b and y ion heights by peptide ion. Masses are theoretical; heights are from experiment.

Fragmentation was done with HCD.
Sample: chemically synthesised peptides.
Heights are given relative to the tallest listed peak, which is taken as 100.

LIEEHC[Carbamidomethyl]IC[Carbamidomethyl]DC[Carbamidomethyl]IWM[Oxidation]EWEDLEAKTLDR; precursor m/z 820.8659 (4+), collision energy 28
175.119/10.9% <y1>
227.175/16.7% <b2>
352.208/4.4% <y6(2+)>
403.230/3.9% <y3>
473.272/5.4% <y8(2+)>
504.278/11.2% <y4>
528.236/5.3% <b8(2+)>
530.785/3.1% <y9(2+)>
551.259/5.1% <y13(3+)>
585.750/9.6% <b9(2+)>
595.307/8.3% <y10(2+)>
613.286/27.1% <y14(3+)>
632.373/3.3% <y5>
650.980/3.9% <y15(3+)>
665.765/12.6% <b10(2+)>
688.346/29.7% <y11(2+)>
703.410/9.0% <y6>
752.868/41.3% <y12(2+)>
782.350/4.1% <b6>
826.385/65.1% <y13(2+)>
832.452/9.5% <y7>
895.434/13.5% <b7>
919.425/100.0% <y14(2+)>
932.734/4.6% <y21(3+)>
945.536/4.9% <y8>
975.967/16.4% <y15(2+)>
997.773/5.0% <b23(3+)>
1018.763/15.7% <y23(3+)>
1055.465/5.8% <b8>
1055.982/6.1% <y16(2+)>
1060.563/6.7% <y9>
1113.496/4.3% <y17(2+)>
1170.492/6.3% <b9>
1189.606/5.2% <y10>
1193.511/3.8% <y18(2+)>
1330.522/16.9% <b10>
1443.607/18.0% <b11>
1504.728/3.8% <y12>

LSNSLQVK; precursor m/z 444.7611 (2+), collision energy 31
147.113/16.0% <y1>
201.123/46.1% <b2>
244.166/2.8% <y4(2+)>
246.181/10.7% <y2>
315.166/6.1% <b3>
344.703/1.0% <y6(2+)>
374.240/11.3% <y3>
402.198/4.1% <b4>
487.324/11.8% <y4>
574.356/28.3% <y5>
643.341/1.1% <b6>
688.399/79.2% <y6>
775.431/100.0% <y7>

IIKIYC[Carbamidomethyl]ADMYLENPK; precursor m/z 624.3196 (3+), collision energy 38
147.113/20.3% <y1>
227.175/13.1% <b2>
244.166/100.0% <y2>
300.671/1.3% <y5(2+)>
355.270/13.1% <b3>
358.208/42.0% <y3>
468.354/19.4% <b4>
487.251/38.7% <y4>
489.260/3.0% <b8(2+)>
600.335/67.9% <y5>
631.418/6.1% <b5>
636.312/5.7% <b10(2+)>
763.398/50.9% <y6>
791.448/3.1% <b6>
822.892/1.4% <y13(2+)>
862.486/1.8% <b7>
894.439/14.8% <y7>
977.512/12.9% <b8>
1009.466/8.2% <y8>
1080.503/6.5% <y9>
1108.553/2.3% <b9>
1240.534/2.2% <y10>
1403.597/3.0% <y11>
1516.681/1.5% <y12>

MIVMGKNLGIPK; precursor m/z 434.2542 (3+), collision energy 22
147.113/0.8% <y1>
244.166/14.7% <y2>
245.132/17.3% <b2>
264.181/0.2% <y5(2+)>
321.203/0.4% <y6(2+)>
330.682/0.2% <b6(2+)>
344.200/3.0% <b3>
357.250/0.6% <y3>
385.250/0.6% <y7(2+)>
387.704/0.2% <b7(2+)>
413.761/8.0% <y8(2+)>
414.271/6.1% <y4>
444.246/0.2% <b8(2+)>
472.756/0.2% <b9(2+)>
475.241/0.3% <b4>
479.281/22.6% <y9(2+)>
527.355/1.2% <y5>
528.815/100.0% <y10(2+)>
532.262/0.1% <b5>
585.357/27.3% <y11(2+)>
641.398/2.1% <y6>
660.357/0.3% <b6>
769.493/0.4% <y7>
774.400/0.8% <b7>
826.515/4.9% <y8>
944.506/0.4% <b9>
957.555/1.6% <y9>

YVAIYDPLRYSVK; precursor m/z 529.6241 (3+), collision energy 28
147.113/4.7% <y1>
246.181/1.3% <y2>
263.139/18.8% <b2>
333.213/0.5% <y3>
334.176/5.1% <b3>
431.761/15.4% <y7(2+)>
447.260/0.6% <b4>
489.274/2.3% <y8(2+)>
496.277/0.7% <y4>
546.298/0.1% <b9(2+)>
570.806/16.2% <y9(2+)>
610.324/0.1% <b5>
627.348/12.9% <y10(2+)>
652.378/0.5% <y5>
662.867/100.0% <y11(2+)>
712.401/9.2% <y12(2+)>
725.350/0.1% <b6>
765.462/0.3% <y6>
862.515/7.1% <y7>
977.541/2.1% <y8>
1140.605/3.3% <y9>
1253.689/0.1% <y10>

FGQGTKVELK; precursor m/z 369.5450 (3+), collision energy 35
147.113/100.0% <y1>
205.097/14.7% <b2>
260.197/66.6% <y2>
308.705/2.8% <y5(2+)>
333.156/3.2% <b3>
359.229/3.8% <y6(2+)>
387.740/11.9% <y7(2+)>
389.239/16.9% <y3>
451.769/3.1% <y8(2+)>
480.280/24.8% <y9(2+)>
488.308/27.8% <y4>
491.225/2.8% <b5>
616.403/14.2% <y5>
717.451/5.5% <y6>
774.472/42.5% <y7>

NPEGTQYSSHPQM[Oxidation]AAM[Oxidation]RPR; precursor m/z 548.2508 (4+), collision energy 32
212.103/29.1% <b2>
272.172/5.5% <y2>
341.146/17.4% <b3>
363.848/21.8% <y9(3+)>
398.167/14.1% <b4>
438.545/8.5% <y11(3+)>
467.556/37.1% <y12(3+)>
521.910/67.5% <y13(3+)>
545.268/100.0% <y9(2+)>
564.596/16.9% <y14(3+)>
598.279/20.3% <y15(3+)>
613.798/25.7% <y10(2+)>
617.286/73.7% <y16(3+)>
657.314/35.0% <y11(2+)>
660.300/19.5% <y17(3+)>
692.651/9.0% <y18(3+)>
700.830/49.9% <y12(2+)>
782.361/66.0% <y13(2+)>
846.391/9.6% <y14(2+)>

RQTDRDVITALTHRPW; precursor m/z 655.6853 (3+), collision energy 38
205.097/56.9% <y1>
302.150/100.0% <y2>
329.175/14.5% <b5(2+)>
348.682/9.4% <y5(2+)>
386.688/98.8% <b6(2+)>
436.223/23.2% <b7(2+)>
458.251/19.3% <y3>
491.267/9.3% <y8(2+)>
492.765/9.3% <b8(2+)>
501.242/43.2% <b4>
543.289/12.7% <b9(2+)>
578.807/29.0% <b10(2+)>
595.310/32.0% <y4>
635.349/43.2% <b11(2+)>
657.343/6.7% <b5>
685.873/32.1% <b12(2+)>
696.358/48.4% <y5>
732.907/39.0% <y12(2+)>
754.402/37.5% <b13(2+)>
809.442/43.6% <y6>
840.944/7.7% <y14(2+)>
880.479/44.7% <y7>
904.974/13.5% <y15(2+)>
981.526/57.8% <y8>
1094.611/18.6% <y9>
1193.679/12.6% <y10>

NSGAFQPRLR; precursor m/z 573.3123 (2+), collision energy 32
175.119/100.0% <y1>
202.082/34.2% <b2>
259.104/59.9% <b3>
288.203/13.8% <y2>
330.141/42.0% <b4>
408.746/7.6% <y6(2+)>
444.264/13.8% <y7(2+)>
472.775/32.9% <y8(2+)>
477.209/11.8% <b5>
516.291/42.2% <y9(2+)>
541.357/48.5% <y4>
669.415/16.6% <y5>
816.484/24.1% <y6>
858.422/19.9% <b8>
944.542/21.5% <y8>
971.506/37.5% <b9>

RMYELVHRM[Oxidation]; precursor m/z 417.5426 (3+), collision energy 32
166.053/1.9% <y1>
230.110/12.4% <y3(2+)>
279.644/4.4% <y4(2+)>
288.149/11.9% <b2>
290.631/1.6% <b4(2+)>
322.154/5.6% <y2>
336.187/1.5% <y5(2+)>
451.212/35.2% <b3>
459.213/42.9% <y3>
465.237/0.9% <b7(2+)>
543.287/1.0% <b8(2+)>
558.282/18.8% <y4>
580.255/100.0% <b4>
671.366/3.5% <y5>
693.339/42.8% <b5>
792.407/6.5% <b6>
800.408/0.5% <y6>

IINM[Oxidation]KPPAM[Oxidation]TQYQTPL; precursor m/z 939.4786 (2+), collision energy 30
132.102/0.4% <y1>
227.175/7.5% <b2>
229.155/100.0% <y2>
330.202/22.3% <y3>
341.218/11.4% <b3>
441.249/0.3% <b8(2+)>
458.261/0.9% <y4>
488.254/8.9% <b4>
514.767/0.6% <b9(2+)>
565.291/0.9% <b10(2+)>
616.349/8.6% <b5>
621.324/0.9% <y5>
629.320/4.5% <b11(2+)>
710.852/3.9% <b12(2+)>
713.401/2.2% <b6>
774.881/1.9% <b13(2+)>
825.405/3.4% <b14(2+)>
826.395/0.6% <y14(2+)>
881.491/3.3% <b8>
1028.527/3.5% <b9>
1129.574/2.2% <b10>
1165.556/0.5% <y10>
1257.633/4.1% <b11>
1262.609/6.7% <y11>
1390.703/0.9% <y12>
1420.696/4.2% <b12>
1548.755/3.2% <b13>
1649.803/5.3% <b14>
1651.782/0.5% <y14>

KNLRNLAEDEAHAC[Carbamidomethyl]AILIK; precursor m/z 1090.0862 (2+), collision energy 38
147.113/12.4% <y1>
260.197/10.3% <y2>
373.281/9.3% <y3>
592.307/14.5% <b10(2+)>
626.373/8.3% <b5>
627.826/13.1% <b11(2+)>
696.355/82.1% <b12(2+)>
731.873/89.6% <b13(2+)>
811.889/90.3% <b14(2+)>
847.407/100.0% <b15(2+)>
903.949/45.5% <b16(2+)>
939.537/13.8% <b8>
960.491/12.6% <b17(2+)>
1054.564/41.1% <b9>
1183.607/26.4% <b10>
1254.644/45.9% <b11>
1391.703/9.7% <b12>

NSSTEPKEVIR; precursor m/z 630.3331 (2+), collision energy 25
175.119/14.3% <y1>
202.082/24.8% <b2>
288.203/3.3% <y2>
289.114/6.1% <b3>
371.235/5.0% <y6(2+)>
387.271/9.3% <y3>
390.162/2.7% <b4>
435.756/0.7% <y7(2+)>
486.280/12.6% <y8(2+)>
516.314/5.1% <y4>
519.205/12.4% <b5>
529.796/58.5% <y9(2+)>
573.312/31.1% <y10(2+)>
644.409/2.9% <y5>
741.462/100.0% <y6>
870.504/22.4% <y7>
873.395/6.0% <b8>
971.552/23.2% <y8>
1058.584/16.9% <y9>
1085.547/6.3% <b10>